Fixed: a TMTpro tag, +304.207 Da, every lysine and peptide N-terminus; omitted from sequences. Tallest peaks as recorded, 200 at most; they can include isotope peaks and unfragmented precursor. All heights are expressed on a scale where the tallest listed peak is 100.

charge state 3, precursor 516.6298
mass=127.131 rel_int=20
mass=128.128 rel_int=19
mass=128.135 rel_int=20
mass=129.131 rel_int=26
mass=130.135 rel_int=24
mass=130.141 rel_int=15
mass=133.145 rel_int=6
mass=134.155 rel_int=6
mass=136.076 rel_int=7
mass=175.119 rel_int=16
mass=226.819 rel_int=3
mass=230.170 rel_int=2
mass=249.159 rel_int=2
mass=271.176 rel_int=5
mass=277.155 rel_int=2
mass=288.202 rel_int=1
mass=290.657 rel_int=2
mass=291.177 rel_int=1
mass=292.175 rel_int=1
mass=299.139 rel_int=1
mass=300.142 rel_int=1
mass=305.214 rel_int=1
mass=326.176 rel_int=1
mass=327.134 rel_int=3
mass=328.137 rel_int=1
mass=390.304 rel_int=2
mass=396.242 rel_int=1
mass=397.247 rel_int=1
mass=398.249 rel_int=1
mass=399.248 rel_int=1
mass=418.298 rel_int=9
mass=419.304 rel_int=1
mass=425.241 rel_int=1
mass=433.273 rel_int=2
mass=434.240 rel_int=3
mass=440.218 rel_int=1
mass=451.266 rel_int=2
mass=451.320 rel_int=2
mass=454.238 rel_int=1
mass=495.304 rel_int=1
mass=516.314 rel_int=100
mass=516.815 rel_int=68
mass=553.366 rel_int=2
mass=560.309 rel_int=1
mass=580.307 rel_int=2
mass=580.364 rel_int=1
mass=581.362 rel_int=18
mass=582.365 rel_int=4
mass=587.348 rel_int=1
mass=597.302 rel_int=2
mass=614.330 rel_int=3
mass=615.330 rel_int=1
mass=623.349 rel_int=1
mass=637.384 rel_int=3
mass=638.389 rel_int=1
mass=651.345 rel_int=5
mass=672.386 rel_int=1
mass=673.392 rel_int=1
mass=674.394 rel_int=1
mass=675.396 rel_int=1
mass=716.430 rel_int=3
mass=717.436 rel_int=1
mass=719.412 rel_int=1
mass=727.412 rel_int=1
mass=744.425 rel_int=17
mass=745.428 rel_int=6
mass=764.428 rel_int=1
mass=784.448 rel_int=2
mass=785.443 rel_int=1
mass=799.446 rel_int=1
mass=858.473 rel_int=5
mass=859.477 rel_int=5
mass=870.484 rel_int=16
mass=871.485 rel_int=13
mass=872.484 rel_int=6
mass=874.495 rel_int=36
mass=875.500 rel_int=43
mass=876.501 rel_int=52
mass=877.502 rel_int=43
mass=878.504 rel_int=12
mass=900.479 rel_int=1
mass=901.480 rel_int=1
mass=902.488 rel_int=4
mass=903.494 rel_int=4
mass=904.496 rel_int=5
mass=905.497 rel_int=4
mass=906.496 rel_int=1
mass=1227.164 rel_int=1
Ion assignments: 516.314 b3-64, 129.131 reporter, 130.135 reporter, 127.131 reporter, 128.135 reporter, 128.128 reporter, 130.141 reporter, 134.155 reporter, 133.145 reporter, 651.345 b4, 637.384 y3, 580.307 b3, 784.448 y4, 433.273 b2, 451.320 y1, 305.214 intact tag, 580.364 y2, 764.428 b5, 587.348 b4-64, 623.349 a4, 638.389 y3+i
Possible sequences:
#1 GAM[Oxidation]ALFGEK	good, 90%
Modified residues: oxidation on M3
Error: +0.1 ppm
Matched intensity: 36%
Cleavages seen: 7 of 8
Residues whose order the peaks leave open: G1-A2

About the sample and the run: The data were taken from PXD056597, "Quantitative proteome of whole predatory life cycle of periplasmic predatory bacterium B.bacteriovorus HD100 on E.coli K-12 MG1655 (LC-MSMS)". Sampled organism(s): Bdellovibrio bacteriovorus HD100. Conditions of this sample: strain: HD100 and K-12 MG1655; material: cell pellet; genotype: wild type; medium: Ca/HEPES buffer. Digestion of the proteins employed trypsin. Measurements were performed with Orbitrap Fusion Lumos as the instrument.